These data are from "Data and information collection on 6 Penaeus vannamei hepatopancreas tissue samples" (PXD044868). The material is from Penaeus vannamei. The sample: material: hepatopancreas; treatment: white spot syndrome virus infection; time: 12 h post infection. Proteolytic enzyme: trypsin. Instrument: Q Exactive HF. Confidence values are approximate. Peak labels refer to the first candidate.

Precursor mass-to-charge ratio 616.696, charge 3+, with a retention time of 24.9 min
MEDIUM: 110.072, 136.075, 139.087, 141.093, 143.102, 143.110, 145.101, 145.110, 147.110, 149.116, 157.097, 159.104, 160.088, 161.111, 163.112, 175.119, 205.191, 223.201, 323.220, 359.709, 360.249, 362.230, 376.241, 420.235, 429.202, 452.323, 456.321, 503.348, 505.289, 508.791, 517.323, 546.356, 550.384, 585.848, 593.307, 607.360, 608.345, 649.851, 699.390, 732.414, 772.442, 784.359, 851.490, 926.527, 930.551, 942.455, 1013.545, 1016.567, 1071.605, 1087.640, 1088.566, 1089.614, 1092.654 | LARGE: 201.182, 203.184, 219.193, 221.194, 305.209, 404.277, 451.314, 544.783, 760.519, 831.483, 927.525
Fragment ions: 451.31 is y1 +K[iTRAQ8plex] | 550.38 is y2 +V | 760.52 is y4 +PI | 517.32 is y7++ +SAD | 362.23 is b1 +[iTRAQ8plex]-G | 359.71 is b4++ +AER | 1088.57 is b8 | 544.78 is b8++ | 593.31 is b9++ +P | 649.85 is b10++ +I | 699.39 is b11++ +V | 508.79 is y7-NH3++ | 305.21 is whole tag
Putative IDs:
1) [iTRAQ8plex]-GAERPSADPIVK[iTRAQ8plex] (confidence 99%)
Elemental formula: C67[13C]14H138N22[15N]2O24 | Calculated mass: 1847.0726 Da | Intensity explained: 25% | Cleavages seen: 7 of 11 | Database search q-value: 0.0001 | Source protein: Xanthine dehydrogenase (C7M84_013571, A0A3R7NW33) | Precursor neutral mass: 1847.066 Da | Cleavage: one end was not made by the enzyme